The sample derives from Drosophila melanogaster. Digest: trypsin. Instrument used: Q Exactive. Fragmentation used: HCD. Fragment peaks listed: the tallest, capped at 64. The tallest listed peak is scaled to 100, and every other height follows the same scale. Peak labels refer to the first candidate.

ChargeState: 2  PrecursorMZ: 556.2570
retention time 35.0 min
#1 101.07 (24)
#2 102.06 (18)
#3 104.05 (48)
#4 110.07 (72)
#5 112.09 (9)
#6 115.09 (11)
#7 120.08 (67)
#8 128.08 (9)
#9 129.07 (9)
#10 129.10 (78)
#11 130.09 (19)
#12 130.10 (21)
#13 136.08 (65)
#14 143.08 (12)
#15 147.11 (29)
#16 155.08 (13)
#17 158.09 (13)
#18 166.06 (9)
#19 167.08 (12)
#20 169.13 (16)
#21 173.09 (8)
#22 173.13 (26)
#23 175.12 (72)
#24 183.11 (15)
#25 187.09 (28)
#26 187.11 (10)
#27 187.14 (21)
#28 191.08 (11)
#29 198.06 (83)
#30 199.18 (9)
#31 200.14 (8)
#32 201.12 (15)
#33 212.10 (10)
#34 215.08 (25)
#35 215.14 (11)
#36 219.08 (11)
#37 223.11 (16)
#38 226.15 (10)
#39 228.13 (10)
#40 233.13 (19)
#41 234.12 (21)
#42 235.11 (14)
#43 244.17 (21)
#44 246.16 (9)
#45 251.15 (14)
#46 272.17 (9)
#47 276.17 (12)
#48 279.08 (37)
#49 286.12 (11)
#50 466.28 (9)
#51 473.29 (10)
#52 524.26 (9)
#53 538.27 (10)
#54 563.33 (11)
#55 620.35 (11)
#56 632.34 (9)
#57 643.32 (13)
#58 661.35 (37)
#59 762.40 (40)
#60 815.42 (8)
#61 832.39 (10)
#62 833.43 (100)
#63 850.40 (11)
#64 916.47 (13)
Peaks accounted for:
y1: 175.12
y2: 246.16
y4: 473.29
y6: 661.35
y7: 762.40
y8: 833.43
b2: 279.08
y1-NH3: 158.09
y8-H2O: 815.42
y9-CH4SO: 916.47
b2-CH4SO: 215.08
b3-CH4SO: 286.12
prec-CH4SO 2+: 524.26
Imm-M: 104.05
Imm-R-NH3: 112.09
Assignment: MM(+15.99)ATGMNIAR, probability 0.55; else M(+15.99)MATGMNIAR, probability 0.45
Too few site-determining ions to place the modification firmly.
Organism: Drosophila melanogaster